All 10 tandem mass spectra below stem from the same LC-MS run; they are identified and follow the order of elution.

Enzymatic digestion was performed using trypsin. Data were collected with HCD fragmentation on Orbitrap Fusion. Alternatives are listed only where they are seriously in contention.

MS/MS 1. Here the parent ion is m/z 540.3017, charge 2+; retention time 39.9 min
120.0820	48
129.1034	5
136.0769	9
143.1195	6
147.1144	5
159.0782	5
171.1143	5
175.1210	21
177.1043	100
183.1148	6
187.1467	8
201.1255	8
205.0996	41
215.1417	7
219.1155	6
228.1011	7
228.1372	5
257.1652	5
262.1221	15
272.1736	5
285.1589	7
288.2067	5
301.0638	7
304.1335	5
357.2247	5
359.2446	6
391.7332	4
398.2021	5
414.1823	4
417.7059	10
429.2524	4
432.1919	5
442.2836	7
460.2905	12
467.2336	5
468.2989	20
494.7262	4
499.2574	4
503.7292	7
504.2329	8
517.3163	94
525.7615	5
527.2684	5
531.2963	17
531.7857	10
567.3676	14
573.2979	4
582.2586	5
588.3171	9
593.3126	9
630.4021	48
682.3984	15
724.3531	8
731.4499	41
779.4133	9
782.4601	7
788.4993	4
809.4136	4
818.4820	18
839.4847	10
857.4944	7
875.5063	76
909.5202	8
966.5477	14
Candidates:
1. GFGSTIGTALR	99%
Ions assigned:
120.0820	48	imm(F)
129.1034	5	unassigned
136.0769	9	unassigned
143.1195	6	unassigned
147.1144	5	unassigned
159.0782	5	int GT
171.1143	5	unassigned
175.1210	21	y1
177.1043	100	a2
183.1148	6	unassigned
187.1467	8	int TI-CO
201.1255	8	unassigned
205.0996	41	b2
215.1417	7	int TI
219.1155	6	unassigned
228.1011	7	unassigned
228.1372	5	unassigned
257.1652	5	unassigned
262.1221	15	b3
272.1736	5	unassigned
285.1589	7	unassigned
288.2067	5	y2
301.0638	7	unassigned
304.1335	5	unassigned
357.2247	5	y7-H2O++
359.2446	6	y3
391.7332	4	unassigned
398.2021	5	unassigned
414.1823	4	unassigned
417.7059	10	unassigned
429.2524	4	y9-H2O++
432.1919	5	b5-H2O
442.2836	7	y4-H2O
460.2905	12	y4
467.2336	5	unassigned
468.2989	20	unassigned
494.7262	4	unassigned
499.2574	4	unassigned
503.7292	7	unassigned
504.2329	8	unassigned
517.3163	94	y5
525.7615	5	unassigned
527.2684	5	unassigned
531.2963	17	prec-H2O++
531.7857	10	prec-NH3++
567.3676	14	unassigned
573.2979	4	unassigned
582.2586	5	unassigned
588.3171	9	unassigned
593.3126	9	unassigned
630.4021	48	y6
682.3984	15	unassigned
724.3531	8	unassigned
731.4499	41	y7
779.4133	9	unassigned
782.4601	7	unassigned
788.4993	4	unassigned
809.4136	4	unassigned
818.4820	18	y8
839.4847	10	unassigned
857.4944	7	y9-H2O
875.5063	76	y9
909.5202	8	unassigned
966.5477	14	unassigned
Probable second peptide in the scan: IGGGIDVPVPR, 2+, precursor 540.32. Ions: 171.11 [b2] | 228.14 [b3] | 272.17 [y2] | 285.16 [b4] | 468.30 [y4] | 567.37 [y5] | 682.40 [y6] | 909.52 [y9] | 966.55 [y10]

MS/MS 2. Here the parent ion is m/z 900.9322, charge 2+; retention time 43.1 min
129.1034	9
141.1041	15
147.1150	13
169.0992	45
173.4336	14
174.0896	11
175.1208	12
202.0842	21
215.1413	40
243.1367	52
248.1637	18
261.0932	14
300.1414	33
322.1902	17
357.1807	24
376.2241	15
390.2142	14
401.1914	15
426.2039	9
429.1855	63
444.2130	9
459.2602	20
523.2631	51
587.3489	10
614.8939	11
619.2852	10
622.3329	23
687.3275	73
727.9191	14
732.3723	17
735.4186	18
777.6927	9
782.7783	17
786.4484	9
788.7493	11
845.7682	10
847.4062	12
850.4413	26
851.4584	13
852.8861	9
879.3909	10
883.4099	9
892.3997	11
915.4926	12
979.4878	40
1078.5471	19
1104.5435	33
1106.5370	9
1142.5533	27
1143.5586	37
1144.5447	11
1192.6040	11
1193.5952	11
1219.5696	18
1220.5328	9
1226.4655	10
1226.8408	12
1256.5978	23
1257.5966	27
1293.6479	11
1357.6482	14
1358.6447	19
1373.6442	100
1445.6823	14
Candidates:
1. LENSTNYEDLVM(ox)QTK	99%
Ions assigned:
129.1034	9	y1-H2O
141.1041	15	unassigned
147.1150	13	y1
169.0992	45	unassigned
173.4336	14	unassigned
174.0896	11	unassigned
175.1208	12	unassigned
202.0842	21	unassigned
215.1413	40	a2
243.1367	52	b2
248.1637	18	y2
261.0932	14	unassigned
300.1414	33	unassigned
322.1902	17	unassigned
357.1807	24	b3
376.2241	15	y3
390.2142	14	unassigned
401.1914	15	unassigned
426.2039	9	b4-H2O
429.1855	63	unassigned
444.2130	9	b4
459.2602	20	y4-CH4SO
523.2631	51	y4
587.3489	10	unassigned
614.8939	11	unassigned
619.2852	10	unassigned
622.3329	23	y5
687.3275	73	unassigned
727.9191	14	unassigned
732.3723	17	unassigned
735.4186	18	y6
777.6927	9	unassigned
782.7783	17	unassigned
786.4484	9	y7-CH4SO
788.7493	11	unassigned
845.7682	10	unassigned
847.4062	12	unassigned
850.4413	26	y7
851.4584	13	unassigned
852.8861	9	unassigned
879.3909	10	unassigned
883.4099	9	unassigned
892.3997	11	unassigned
915.4926	12	y8-CH4SO
979.4878	40	y8
1078.5471	19	unassigned
1104.5435	33	unassigned
1106.5370	9	unassigned
1142.5533	27	y9
1143.5586	37	y9 13C
1144.5447	11	unassigned
1192.6040	11	y10-CH4SO
1193.5952	11	unassigned
1219.5696	18	unassigned
1220.5328	9	unassigned
1226.4655	10	unassigned
1226.8408	12	unassigned
1256.5978	23	y10
1257.5966	27	y10 13C
1293.6479	11	y11-CH4SO
1357.6482	14	y11
1358.6447	19	y11 13C
1373.6442	100	unassigned
1445.6823	14	unassigned

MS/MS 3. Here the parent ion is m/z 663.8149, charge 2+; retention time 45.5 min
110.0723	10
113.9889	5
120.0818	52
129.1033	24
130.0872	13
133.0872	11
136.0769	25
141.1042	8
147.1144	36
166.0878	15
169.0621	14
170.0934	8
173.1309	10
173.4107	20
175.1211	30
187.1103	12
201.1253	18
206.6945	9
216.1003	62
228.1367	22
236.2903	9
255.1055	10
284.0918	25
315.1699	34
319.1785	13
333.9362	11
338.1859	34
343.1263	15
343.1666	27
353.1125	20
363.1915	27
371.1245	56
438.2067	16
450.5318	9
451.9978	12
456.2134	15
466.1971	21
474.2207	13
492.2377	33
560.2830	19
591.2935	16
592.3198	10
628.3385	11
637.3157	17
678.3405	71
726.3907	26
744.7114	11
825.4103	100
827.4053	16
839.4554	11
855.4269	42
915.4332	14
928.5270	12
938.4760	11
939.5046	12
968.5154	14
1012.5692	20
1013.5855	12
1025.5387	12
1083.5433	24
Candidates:
1. EGDSLFSVETDK	99%
Ions assigned:
110.0723	10	unassigned
113.9889	5	unassigned
120.0818	52	imm(F)
129.1033	24	y1-H2O
130.0872	13	y1-NH3
133.0872	11	unassigned
136.0769	25	unassigned
141.1042	8	unassigned
147.1144	36	y1
166.0878	15	unassigned
169.0621	14	b2-H2O
170.0934	8	unassigned
173.1309	10	unassigned
173.4107	20	unassigned
175.1211	30	unassigned
187.1103	12	unassigned
201.1253	18	unassigned
206.6945	9	unassigned
216.1003	62	unassigned
228.1367	22	unassigned
236.2903	9	unassigned
255.1055	10	unassigned
284.0918	25	b3-H2O
315.1699	34	unassigned
319.1785	13	unassigned
333.9362	11	unassigned
338.1859	34	unassigned
343.1263	15	unassigned
343.1666	27	unassigned
353.1125	20	unassigned
363.1915	27	y3
371.1245	56	b4-H2O
438.2067	16	unassigned
450.5318	9	unassigned
451.9978	12	unassigned
456.2134	15	unassigned
466.1971	21	unassigned
474.2207	13	y4-H2O
492.2377	33	y4
560.2830	19	unassigned
591.2935	16	y5
592.3198	10	unassigned
628.3385	11	unassigned
637.3157	17	unassigned
678.3405	71	y6
726.3907	26	unassigned
744.7114	11	unassigned
825.4103	100	y7
827.4053	16	unassigned
839.4554	11	unassigned
855.4269	42	unassigned
915.4332	14	unassigned
928.5270	12	unassigned
938.4760	11	y8
939.5046	12	unassigned
968.5154	14	unassigned
1012.5692	20	unassigned
1013.5855	12	unassigned
1025.5387	12	y9
1083.5433	24	unassigned

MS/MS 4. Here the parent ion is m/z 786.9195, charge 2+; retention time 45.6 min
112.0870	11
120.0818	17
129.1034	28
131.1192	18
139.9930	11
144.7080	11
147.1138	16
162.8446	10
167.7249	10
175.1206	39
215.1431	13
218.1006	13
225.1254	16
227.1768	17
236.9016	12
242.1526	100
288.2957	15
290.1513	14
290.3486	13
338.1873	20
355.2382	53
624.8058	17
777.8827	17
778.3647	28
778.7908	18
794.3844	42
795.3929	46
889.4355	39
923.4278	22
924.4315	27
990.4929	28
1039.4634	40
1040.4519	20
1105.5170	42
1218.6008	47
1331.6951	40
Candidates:
1. IQLIDTPESSDINK	90%
Ions assigned:
112.0870	11	unassigned
120.0818	17	unassigned
129.1034	28	y1-H2O
131.1192	18	unassigned
139.9930	11	unassigned
144.7080	11	unassigned
147.1138	16	y1
162.8446	10	unassigned
167.7249	10	unassigned
175.1206	39	unassigned
215.1431	13	unassigned
218.1006	13	unassigned
225.1254	16	b2-NH3
227.1768	17	int LI
236.9016	12	unassigned
242.1526	100	b2
288.2957	15	unassigned
290.1513	14	unassigned
290.3486	13	unassigned
338.1873	20	unassigned
355.2382	53	b3
624.8058	17	unassigned
777.8827	17	unassigned
778.3647	28	unassigned
778.7908	18	unassigned
794.3844	42	unassigned
795.3929	46	unassigned
889.4355	39	y8
923.4278	22	unassigned
924.4315	27	unassigned
990.4929	28	y9
1039.4634	40	unassigned
1040.4519	20	unassigned
1105.5170	42	y10
1218.6008	47	y11
1331.6951	40	y12

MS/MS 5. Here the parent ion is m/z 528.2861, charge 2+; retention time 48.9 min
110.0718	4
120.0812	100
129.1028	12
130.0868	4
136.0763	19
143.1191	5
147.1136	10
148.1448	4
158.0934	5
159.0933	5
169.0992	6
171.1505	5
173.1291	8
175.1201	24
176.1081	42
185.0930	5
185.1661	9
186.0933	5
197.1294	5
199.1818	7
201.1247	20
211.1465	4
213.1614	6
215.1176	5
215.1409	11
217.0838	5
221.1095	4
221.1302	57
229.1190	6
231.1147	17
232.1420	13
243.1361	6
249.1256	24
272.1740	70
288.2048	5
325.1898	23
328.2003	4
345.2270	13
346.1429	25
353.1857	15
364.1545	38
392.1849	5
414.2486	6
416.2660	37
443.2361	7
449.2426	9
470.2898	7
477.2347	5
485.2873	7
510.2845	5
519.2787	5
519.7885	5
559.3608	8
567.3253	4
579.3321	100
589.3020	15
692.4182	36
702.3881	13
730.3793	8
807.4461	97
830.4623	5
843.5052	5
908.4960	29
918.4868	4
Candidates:
1. FTDIYAIGR	99%
Ions assigned:
110.0718	4	unassigned
120.0812	100	imm(F)
129.1028	12	unassigned
130.0868	4	unassigned
136.0763	19	imm(Y)
143.1191	5	unassigned
147.1136	10	unassigned
148.1448	4	unassigned
158.0934	5	y1-NH3
159.0933	5	unassigned
169.0992	6	unassigned
171.1505	5	unassigned
173.1291	8	unassigned
175.1201	24	y1
176.1081	42	unassigned
185.0930	5	unassigned
185.1661	9	unassigned
186.0933	5	unassigned
197.1294	5	unassigned
199.1818	7	unassigned
201.1247	20	int DI-CO
211.1465	4	unassigned
213.1614	6	unassigned
215.1176	5	y2-NH3
215.1409	11	unassigned
217.0838	5	int TD
221.1095	4	unassigned
221.1302	57	a2
229.1190	6	int DI
231.1147	17	b2-H2O
232.1420	13	y2
243.1361	6	unassigned
249.1256	24	b2
272.1740	70	unassigned
288.2048	5	unassigned
325.1898	23	unassigned
328.2003	4	y3-NH3
345.2270	13	y3
346.1429	25	b3-H2O
353.1857	15	unassigned
364.1545	38	b3
392.1849	5	int DIY
414.2486	6	unassigned
416.2660	37	y4
443.2361	7	unassigned
449.2426	9	a4
470.2898	7	unassigned
477.2347	5	b4
485.2873	7	unassigned
510.2845	5	unassigned
519.2787	5	prec-H2O++
519.7885	5	unassigned
559.3608	8	unassigned
567.3253	4	unassigned
579.3321	100	y5
589.3020	15	unassigned
692.4182	36	y6
702.3881	13	unassigned
730.3793	8	unassigned
807.4461	97	y7
830.4623	5	unassigned
843.5052	5	unassigned
908.4960	29	y8
918.4868	4	unassigned

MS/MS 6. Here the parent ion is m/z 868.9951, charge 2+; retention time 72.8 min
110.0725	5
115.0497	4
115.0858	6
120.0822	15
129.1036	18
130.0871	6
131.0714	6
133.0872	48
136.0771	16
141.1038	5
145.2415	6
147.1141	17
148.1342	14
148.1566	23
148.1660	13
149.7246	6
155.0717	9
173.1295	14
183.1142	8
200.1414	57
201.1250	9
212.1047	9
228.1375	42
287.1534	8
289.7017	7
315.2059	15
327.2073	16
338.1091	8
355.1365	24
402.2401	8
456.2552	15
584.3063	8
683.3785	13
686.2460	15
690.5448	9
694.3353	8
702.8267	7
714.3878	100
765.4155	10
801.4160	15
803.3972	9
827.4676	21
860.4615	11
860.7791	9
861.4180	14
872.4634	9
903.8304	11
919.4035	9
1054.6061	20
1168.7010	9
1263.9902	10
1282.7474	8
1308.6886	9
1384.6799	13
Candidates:
1. NIVENLNLIPNTSPAK	99%
Ions assigned:
110.0725	5	unassigned
115.0497	4	unassigned
115.0858	6	unassigned
120.0822	15	unassigned
129.1036	18	y1-H2O
130.0871	6	y1-NH3
131.0714	6	unassigned
133.0872	48	unassigned
136.0771	16	unassigned
141.1038	5	unassigned
145.2415	6	unassigned
147.1141	17	y1
148.1342	14	unassigned
148.1566	23	unassigned
148.1660	13	unassigned
149.7246	6	unassigned
155.0717	9	unassigned
173.1295	14	unassigned
183.1142	8	unassigned
200.1414	57	a2
201.1250	9	y2-NH3
212.1047	9	int PN
228.1375	42	b2
287.1534	8	unassigned
289.7017	7	unassigned
315.2059	15	y3
327.2073	16	b3
338.1091	8	unassigned
355.1365	24	unassigned
402.2401	8	y4
456.2552	15	b4
584.3063	8	unassigned
683.3785	13	b6
686.2460	15	unassigned
690.5448	9	unassigned
694.3353	8	unassigned
702.8267	7	unassigned
714.3878	100	y7
765.4155	10	unassigned
801.4160	15	unassigned
803.3972	9	unassigned
827.4676	21	y8
860.4615	11	unassigned
860.7791	9	unassigned
861.4180	14	unassigned
872.4634	9	unassigned
903.8304	11	unassigned
919.4035	9	unassigned
1054.6061	20	y10
1168.7010	9	unassigned
1263.9902	10	unassigned
1282.7474	8	unassigned
1308.6886	9	unassigned
1384.6799	13	unassigned

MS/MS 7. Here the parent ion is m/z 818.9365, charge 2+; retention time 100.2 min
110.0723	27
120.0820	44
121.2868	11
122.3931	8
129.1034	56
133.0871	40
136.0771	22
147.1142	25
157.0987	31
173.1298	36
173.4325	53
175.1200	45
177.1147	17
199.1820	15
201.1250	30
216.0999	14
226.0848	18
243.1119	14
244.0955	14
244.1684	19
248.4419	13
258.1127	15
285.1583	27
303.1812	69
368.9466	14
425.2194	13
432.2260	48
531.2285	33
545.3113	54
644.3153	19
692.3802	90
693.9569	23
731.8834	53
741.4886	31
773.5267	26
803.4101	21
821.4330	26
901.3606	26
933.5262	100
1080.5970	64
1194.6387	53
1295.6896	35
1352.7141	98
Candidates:
1. GVQGTNFLQFLEQR	99%
Ions assigned:
110.0723	27	unassigned
120.0820	44	imm(F)
121.2868	11	unassigned
122.3931	8	unassigned
129.1034	56	a2
133.0871	40	unassigned
136.0771	22	unassigned
147.1142	25	unassigned
157.0987	31	b2
173.1298	36	unassigned
173.4325	53	unassigned
175.1200	45	y1
177.1147	17	unassigned
199.1820	15	unassigned
201.1250	30	unassigned
216.0999	14	int TN
226.0848	18	unassigned
243.1119	14	unassigned
244.0955	14	unassigned
244.1684	19	unassigned
248.4419	13	unassigned
258.1127	15	int EQ
285.1583	27	b3
303.1812	69	y2
368.9466	14	unassigned
425.2194	13	b5-H2O
432.2260	48	y3
531.2285	33	unassigned
545.3113	54	y4
644.3153	19	unassigned
692.3802	90	y5
693.9569	23	unassigned
731.8834	53	y12-H2O++
741.4886	31	unassigned
773.5267	26	unassigned
803.4101	21	y6-NH3
821.4330	26	unassigned
901.3606	26	unassigned
933.5262	100	y7
1080.5970	64	y8
1194.6387	53	y9
1295.6896	35	y10
1352.7141	98	y11

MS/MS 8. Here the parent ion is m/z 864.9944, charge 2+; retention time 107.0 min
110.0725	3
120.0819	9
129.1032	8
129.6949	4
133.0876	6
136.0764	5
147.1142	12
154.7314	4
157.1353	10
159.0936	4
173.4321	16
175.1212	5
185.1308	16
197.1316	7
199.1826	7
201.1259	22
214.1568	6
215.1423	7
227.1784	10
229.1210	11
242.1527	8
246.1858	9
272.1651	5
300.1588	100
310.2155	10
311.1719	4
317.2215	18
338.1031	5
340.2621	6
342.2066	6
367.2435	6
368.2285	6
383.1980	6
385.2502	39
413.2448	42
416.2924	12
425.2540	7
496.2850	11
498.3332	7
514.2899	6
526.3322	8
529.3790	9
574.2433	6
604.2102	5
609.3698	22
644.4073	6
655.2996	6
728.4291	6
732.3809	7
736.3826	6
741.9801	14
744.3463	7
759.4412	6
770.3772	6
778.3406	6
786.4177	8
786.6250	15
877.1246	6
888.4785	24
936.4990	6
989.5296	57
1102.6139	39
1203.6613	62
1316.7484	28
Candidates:
1. LADILTLTEDDLVAVK	99%
Ions assigned:
110.0725	3	unassigned
120.0819	9	unassigned
129.1032	8	y1-H2O
129.6949	4	unassigned
133.0876	6	unassigned
136.0764	5	unassigned
147.1142	12	y1
154.7314	4	unassigned
157.1353	10	a2
159.0936	4	unassigned
173.4321	16	unassigned
175.1212	5	unassigned
185.1308	16	b2
197.1316	7	int LT-H2O
199.1826	7	int IL-CO
201.1259	22	int DI-CO
214.1568	6	unassigned
215.1423	7	int LT
227.1784	10	int IL
229.1210	11	int DI
242.1527	8	unassigned
246.1858	9	y2
272.1651	5	a3
300.1588	100	b3
310.2155	10	unassigned
311.1719	4	unassigned
317.2215	18	y3
338.1031	5	unassigned
340.2621	6	unassigned
342.2066	6	int DIL
367.2435	6	unassigned
368.2285	6	unassigned
383.1980	6	unassigned
385.2502	39	a4
413.2448	42	b4
416.2924	12	y4
425.2540	7	unassigned
496.2850	11	unassigned
498.3332	7	a5
514.2899	6	unassigned
526.3322	8	b5
529.3790	9	y5
574.2433	6	unassigned
604.2102	5	unassigned
609.3698	22	b6-H2O
644.4073	6	y6
655.2996	6	unassigned
728.4291	6	unassigned
732.3809	7	unassigned
736.3826	6	unassigned
741.9801	14	unassigned
744.3463	7	unassigned
759.4412	6	y7
770.3772	6	unassigned
778.3406	6	unassigned
786.4177	8	unassigned
786.6250	15	unassigned
877.1246	6	unassigned
888.4785	24	y8
936.4990	6	unassigned
989.5296	57	y9
1102.6139	39	y10
1203.6613	62	y11
1316.7484	28	y12

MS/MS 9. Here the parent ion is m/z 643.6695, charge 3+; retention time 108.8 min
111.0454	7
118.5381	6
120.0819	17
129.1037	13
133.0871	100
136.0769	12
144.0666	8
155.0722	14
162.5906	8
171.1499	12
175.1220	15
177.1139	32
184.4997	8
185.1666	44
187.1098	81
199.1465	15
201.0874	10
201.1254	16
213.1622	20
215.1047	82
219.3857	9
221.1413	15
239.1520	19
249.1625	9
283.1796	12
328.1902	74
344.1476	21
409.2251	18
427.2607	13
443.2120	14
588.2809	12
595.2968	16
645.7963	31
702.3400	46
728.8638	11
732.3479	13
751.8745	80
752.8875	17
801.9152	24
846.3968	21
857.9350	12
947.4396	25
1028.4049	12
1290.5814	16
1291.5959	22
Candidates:
1. DVLVVIDDLTNHADAYR	99%
Ions assigned:
111.0454	7	unassigned
118.5381	6	unassigned
120.0819	17	unassigned
129.1037	13	unassigned
133.0871	100	unassigned
136.0769	12	imm(Y)
144.0666	8	unassigned
155.0722	14	unassigned
162.5906	8	unassigned
171.1499	12	int VV-CO
175.1220	15	y1
177.1139	32	unassigned
184.4997	8	unassigned
185.1666	44	int VL-CO
187.1098	81	a2
199.1465	15	int VV
201.0874	10	unassigned
201.1254	16	unassigned
213.1622	20	int VL
215.1047	82	b2
219.3857	9	unassigned
221.1413	15	unassigned
239.1520	19	unassigned
249.1625	9	unassigned
283.1796	12	unassigned
328.1902	74	b3
344.1476	21	int IDD
409.2251	18	y3
427.2607	13	b4
443.2120	14	unassigned
588.2809	12	y10++
595.2968	16	y5
645.7963	31	y11++
702.3400	46	y12++
728.8638	11	unassigned
732.3479	13	y6
751.8745	80	y13++
752.8875	17	unassigned
801.9152	24	unassigned
846.3968	21	y7
857.9350	12	unassigned
947.4396	25	y8
1028.4049	12	unassigned
1290.5814	16	y11
1291.5959	22	y11 13C

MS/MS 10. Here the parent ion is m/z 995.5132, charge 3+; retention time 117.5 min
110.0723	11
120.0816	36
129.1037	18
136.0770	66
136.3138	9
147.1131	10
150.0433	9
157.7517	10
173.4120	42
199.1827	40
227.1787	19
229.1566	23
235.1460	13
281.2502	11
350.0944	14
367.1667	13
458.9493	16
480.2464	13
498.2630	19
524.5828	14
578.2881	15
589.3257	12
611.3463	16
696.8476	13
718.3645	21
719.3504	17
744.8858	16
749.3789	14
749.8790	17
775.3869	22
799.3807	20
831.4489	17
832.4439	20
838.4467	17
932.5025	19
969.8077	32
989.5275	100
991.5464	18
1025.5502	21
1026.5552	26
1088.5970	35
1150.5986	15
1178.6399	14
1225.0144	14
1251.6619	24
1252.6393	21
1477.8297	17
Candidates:
1. ILTGEFNHIPETYFAYVGTIEEALEK	90%
Ions assigned:
110.0723	11	imm(H)
120.0816	36	imm(F)
129.1037	18	y1-H2O
136.0770	66	imm(Y)
136.3138	9	unassigned
147.1131	10	y1
150.0433	9	unassigned
157.7517	10	unassigned
173.4120	42	unassigned
199.1827	40	a2
227.1787	19	b2
229.1566	23	unassigned
235.1460	13	unassigned
281.2502	11	unassigned
350.0944	14	unassigned
367.1667	13	unassigned
458.9493	16	unassigned
480.2464	13	unassigned
498.2630	19	unassigned
524.5828	14	unassigned
578.2881	15	unassigned
589.3257	12	y5
611.3463	16	unassigned
696.8476	13	unassigned
718.3645	21	y6
719.3504	17	unassigned
744.8858	16	unassigned
749.3789	14	b13-H2O++
749.8790	17	b13-NH3++
775.3869	22	unassigned
799.3807	20	unassigned
831.4489	17	y7
832.4439	20	unassigned
838.4467	17	unassigned
932.5025	19	y8
969.8077	32	unassigned
989.5275	100	y9
991.5464	18	unassigned
1025.5502	21	b9
1026.5552	26	b9 13C
1088.5970	35	y10
1150.5986	15	unassigned
1178.6399	14	unassigned
1225.0144	14	unassigned
1251.6619	24	y11
1252.6393	21	unassigned
1477.8297	17	unassigned